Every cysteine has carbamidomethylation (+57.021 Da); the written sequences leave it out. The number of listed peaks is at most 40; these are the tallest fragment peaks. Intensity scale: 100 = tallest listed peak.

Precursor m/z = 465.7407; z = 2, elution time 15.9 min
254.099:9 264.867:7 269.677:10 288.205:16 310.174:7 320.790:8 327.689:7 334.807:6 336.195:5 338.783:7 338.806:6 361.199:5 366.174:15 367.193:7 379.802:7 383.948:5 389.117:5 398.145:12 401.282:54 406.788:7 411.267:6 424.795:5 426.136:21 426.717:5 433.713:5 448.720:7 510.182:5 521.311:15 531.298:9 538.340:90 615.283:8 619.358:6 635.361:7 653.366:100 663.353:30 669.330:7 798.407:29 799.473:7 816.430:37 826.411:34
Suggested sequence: NYDHILR - high, 99%
Monoisotopic mass: 929.4719 Da; Observed mass: 929.467 Da; Order taken from the database: L6-R7
Fragment assignments: 269.677 [y4²⁺] | 288.205 [y2] | 366.174 [int(DHI)] | 401.282 [y3] | 521.311 [y4-NH3] | 538.340 [y4] | 635.361 [y5-H2O] | 653.366 [y5] | 798.407 [y6-H2O] | 816.430 [y6]

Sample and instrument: The analysed material came from Bos taurus. The sample: strain: Holstein (donor dams); material: pooled embryos; setting: developed in vivo; time: blastocyst. Cleaved with trypsin. Spectra were acquired on timsTOF Pro.